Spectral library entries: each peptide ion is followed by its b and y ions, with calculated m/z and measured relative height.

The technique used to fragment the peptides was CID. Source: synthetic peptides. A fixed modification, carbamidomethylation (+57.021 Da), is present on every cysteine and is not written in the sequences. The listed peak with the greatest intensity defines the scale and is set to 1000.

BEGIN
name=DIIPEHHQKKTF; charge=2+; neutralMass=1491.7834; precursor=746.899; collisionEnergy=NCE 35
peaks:
576.301|1000 y9++
613.836|438 b10++
1151.596|370 y9
689.385|321 y11++
664.359|310 b11++
632.844|162 y10++
1098.569|132 b9
925.500|109 y7
788.441|105 y6
705.357|91 b6
970.474|81 b8
395.229|73 y3
523.324|70 y4
842.416|67 b7
463.254|56 y7++
651.382|49 y5
229.118|46 b2
342.202|37 b3
568.298|20 b5
485.741|19 b8++
1226.664|19 b10
267.134|18 y2
1054.543|16 y8
527.775|13 y8++
1264.680|9 y10
439.255|4 b4
353.182|3 b6++
END

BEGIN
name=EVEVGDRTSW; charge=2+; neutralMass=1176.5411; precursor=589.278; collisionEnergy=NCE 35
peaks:
721.326|1000 y6
487.233|944 b9++
205.097|752 y1
973.458|687 b9
514.251|479 b5
549.278|444 y4
820.395|404 y7
524.757|400 y9++
457.229|397 b4
292.129|317 y2
358.161|293 b3
475.222|282 y8++
949.437|250 y8
664.305|209 y5
229.118|194 b2
886.427|138 b8
393.177|137 y3
393.193|137 b7++
410.701|115 y7++
361.167|102 y6++
1048.506|101 y9
629.278|100 b6
785.379|66 b7
END

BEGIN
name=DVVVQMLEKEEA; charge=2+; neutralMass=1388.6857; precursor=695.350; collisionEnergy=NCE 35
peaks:
650.826|1000 b11++
586.305|660 b10++
1171.603|354 b10
914.465|211 b8
521.784|202 b9++
1042.560|172 b9
785.423|98 b7
672.339|71 b6
476.235|54 y4
413.239|44 b4
314.171|42 b3
605.278|40 y5
977.461|27 y8
219.098|26 y2
588.302|25 y10++
541.298|24 b5
849.402|20 y7
215.103|15 b2
718.362|14 y6
348.140|12 y3
1076.529|12 y9
489.234|8 y8++
1175.598|7 y10
425.205|2 y7++
1300.645|2 b11
END

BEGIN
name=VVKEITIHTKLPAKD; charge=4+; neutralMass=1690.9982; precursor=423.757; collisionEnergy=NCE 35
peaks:
498.628|1000 y13+++
531.651|485 y14+++
455.261|211 y8++
575.353|210 b10++
215.618|200 y4++
430.230|191 y4
412.915|163 y11+++
511.803|157 y9++
683.390|151 y12++
520.328|124 b14+++
562.327|122 y10++
303.843|87 y8+++
199.144|87 b2
272.160|83 y5++
386.732|69 y7++
631.895|65 b11++
262.140|55 y2
543.314|55 y5
618.869|52 y11++
456.282|51 b4
460.782|48 b8++
383.905|44 b10+++
375.221|43 y10+++
670.413|42 b6
333.177|39 y3
569.366|36 b5
341.206|32 b9+++
341.538|32 y9+++
671.409|26 y6
772.456|22 y7
335.710|20 b6++
134.045|20 y1
392.252|19 b7++
477.629|18 b13+++
783.497|17 b7
327.239|14 b3
680.422|7 b12++
285.186|6 b5++
715.940|6 b13++
920.556|5 b8
747.438|5 y13++
307.524|4 b8+++
258.157|3 y7+++
1021.604|3 b9
909.515|3 y8
1022.599|2 y9
224.474|2 y6+++
167.092|1 y3++
164.123|1 b3++
END

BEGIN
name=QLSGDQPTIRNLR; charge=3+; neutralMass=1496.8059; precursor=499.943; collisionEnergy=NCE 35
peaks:
628.839|1000 y11++
435.269|854 y7++
629.289|748 b6
556.812|526 y9++
585.323|512 y10++
499.299|378 y8++
242.150|84 b2
685.381|59 y12++
386.743|48 y6++
558.347|33 y4
279.677|32 y4++
175.119|31 y1
402.246|28 y3
772.479|23 y6
288.203|15 y2
662.354|15 b12++
329.182|14 b3
336.219|13 y5++
726.342|12 b7
671.431|11 y5
827.389|10 b8
869.532|7 y7
501.230|3 b5
END

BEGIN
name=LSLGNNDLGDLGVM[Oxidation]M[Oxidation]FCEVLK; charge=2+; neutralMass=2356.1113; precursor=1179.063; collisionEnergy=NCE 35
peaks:
1245.568|1000 y10
1530.700|631 y13
1358.652|507 y11
1089.478|479 y8
999.474|280 b10
1079.005|257 y19++
1643.784|223 y14
1473.679|178 y12
1022.463|174 y18++
1112.558|170 b11
942.442|132 y7
1268.648|120 b13
714.342|100 b7
795.407|90 y6
648.339|89 y5
1758.811|88 y15
827.426|59 b8
1872.854|55 y16
1122.521|53 y20++
1188.546|49 y9
1709.787|41 b16
765.854|35 y13++
1415.683|30 b14
599.315|30 b6
879.909|30 y15++
884.447|26 b9
1562.719|25 b15
1998.861|24 b18
936.931|23 y16++
488.308|23 y4
993.952|21 y17++
1869.818|15 b17
359.265|15 y3
822.396|15 y14++
485.272|14 b5
737.343|10 y12++
623.287|6 y10++
1986.897|6 y17
1169.580|3 b12
371.229|1 b4
END

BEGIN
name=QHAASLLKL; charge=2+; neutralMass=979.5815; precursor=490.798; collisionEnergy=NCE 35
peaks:
715.471|1000 y7
573.397|790 y5
260.197|716 y2
721.399|689 b7
425.251|660 b8++
644.434|440 y6
373.281|253 y3
426.769|195 y8++
248.119|176 b5++
266.125|149 b2
337.162|92 b3
849.494|80 b8
608.315|78 b6
408.199|55 b4
287.202|32 y5++
358.239|28 y7++
852.530|19 y8
361.203|13 b7++
486.365|11 y4
495.231|10 b5
304.661|5 b6++
END

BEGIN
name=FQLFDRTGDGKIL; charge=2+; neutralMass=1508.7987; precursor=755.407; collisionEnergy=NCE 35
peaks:
689.859|1000 b12++
633.317|200 b11++
1080.511|195 b9
859.500|101 y8
276.134|71 b2
1265.627|63 b11
1234.679|57 y11
1121.595|49 y10
651.314|49 b5
389.218|45 b3
430.253|42 y8++
430.302|42 y4
1137.532|39 b10
974.527|36 y9
617.843|30 y11++
807.415|28 b6
681.872|22 y12++
908.462|20 b7
602.351|16 y6
703.398|16 y7
965.484|16 b8
569.270|14 b10++
536.287|12 b4
545.329|10 y5
561.301|9 y10++
245.186|7 y2
373.281|6 y3
483.246|2 b8++
1362.738|2 y12
352.203|1 y7++
404.211|1 b6++
END

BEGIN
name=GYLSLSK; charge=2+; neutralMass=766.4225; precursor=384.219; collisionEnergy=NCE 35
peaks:
547.345|1000 y5
221.092|360 b2
434.261|339 y4
334.176|166 b3
347.229|30 y3
234.145|26 y2
421.208|21 b4
621.324|15 b6
534.292|14 b5
274.176|14 y5++
355.708|13 y6++
147.113|10 y1
710.408|1 y6
END

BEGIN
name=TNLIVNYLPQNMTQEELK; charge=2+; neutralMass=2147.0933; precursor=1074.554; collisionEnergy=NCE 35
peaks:
1217.583|1000 y10
1330.667|243 y11
931.525|180 b8
1607.773|132 y13
818.441|84 b7
1493.730|80 y12
1706.842|70 y14
747.369|44 y12++
747.388|44 y6
878.429|36 y7
992.472|34 y8
1028.578|30 b9
541.334|24 b5
1401.719|22 b12
442.266|18 b4
518.282|14 y4
1630.826|14 b14
646.341|12 y5
655.377|12 b6
1759.868|11 b15
1888.911|10 b16
329.182|10 b3
1156.636|10 b10
1120.530|9 y9
1270.679|8 b11
1502.767|8 b13
1819.926|5 y15
609.295|5 y10++
389.239|4 y3
804.390|3 y13++
560.769|2 y9++
1024.030|2 y17++
1933.010|1 y16
END

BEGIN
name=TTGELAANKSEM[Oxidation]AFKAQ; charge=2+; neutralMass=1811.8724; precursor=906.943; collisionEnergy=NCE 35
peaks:
833.909|1000 b16++
1467.678|287 b14
1240.599|198 y11
1169.562|155 y10
805.896|140 y15++
927.424|135 y8
1320.610|135 b13
1311.636|134 y12
1102.537|133 b11
712.864|131 y13++
346.208|111 y3
711.349|100 y6
1249.573|96 b12
1055.519|93 y9
734.343|91 b14++
660.809|90 b13++
886.463|75 b9
798.390|75 b15++
493.277|71 y4
644.325|63 b7
564.314|57 y5
840.392|56 y7
856.420|56 y16++
973.495|53 b10
573.288|51 b6
758.368|47 b8
502.251|42 b5
777.385|32 y14++
1424.720|31 y13
625.290|30 b12++
656.322|29 y12++
389.167|26 b4
1595.773|19 b15
528.263|16 y9++
620.803|11 y11++
1610.784|9 y15
585.285|8 y10++
1666.811|6 b16
487.251|5 b10++
551.772|4 b11++
1553.763|2 y14
464.216|2 y8++
260.124|1 b3
END

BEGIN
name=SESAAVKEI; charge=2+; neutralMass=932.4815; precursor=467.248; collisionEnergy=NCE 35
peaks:
717.414|1000 y7
389.239|635 y3
802.394|542 b8
217.082|469 b2
545.257|433 b6
559.345|381 y5
488.308|333 y4
401.701|293 b8++
630.382|214 y6
446.188|142 b5
304.114|123 b3
673.352|116 b7
261.145|99 y2
375.151|88 b4
359.211|59 y7++
337.179|50 b7++
132.102|8 y1
846.457|4 y8
315.695|2 y6++
280.176|1 y5++
END